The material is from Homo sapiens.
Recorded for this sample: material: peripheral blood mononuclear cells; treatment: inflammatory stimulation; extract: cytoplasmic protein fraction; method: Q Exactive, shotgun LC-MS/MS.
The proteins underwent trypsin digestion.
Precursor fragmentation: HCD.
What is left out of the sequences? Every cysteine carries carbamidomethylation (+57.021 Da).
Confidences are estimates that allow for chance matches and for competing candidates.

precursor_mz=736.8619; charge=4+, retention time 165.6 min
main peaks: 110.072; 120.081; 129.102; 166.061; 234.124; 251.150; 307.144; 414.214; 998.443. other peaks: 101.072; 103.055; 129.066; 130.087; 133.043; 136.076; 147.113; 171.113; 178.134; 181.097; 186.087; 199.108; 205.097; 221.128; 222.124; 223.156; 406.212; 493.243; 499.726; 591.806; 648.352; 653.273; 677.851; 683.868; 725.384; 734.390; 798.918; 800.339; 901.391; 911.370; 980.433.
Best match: IHYIKNHEFIATFFGQPTFCSVCK [secure]
Calculated monoisotopic mass: 2943.4200 Da
Precursor error: -0.5 ppm
Cleavages seen: 14 of 23
Order taken from the database: I1-H2, I4-F9, F13-Q16
Fragment annotation:
101.072,immonium Q
110.072,immonium H
120.081,immonium F
129.102,y1-H2O+
130.087,y1-NH3+
133.043,immonium C(cam)
136.076,immonium Y
147.113,y1+
171.113,internal PT-CO
181.097,internal PT-H2O
186.087,internal GQ
199.108,internal PT
205.097,internal FG
223.156,a2+
251.150,b2+
307.144,y2+
406.212,y3+
414.214,b3+
493.243,y4+
499.726,y8++
591.806,b9++
648.352,b10++
653.273,y5+
683.868,b11++
725.384,b12-H2O++
734.390,b12++
798.918,b13-H2O++
800.339,y6+
901.391,y7+
980.433,y8-H2O+
998.443,y8+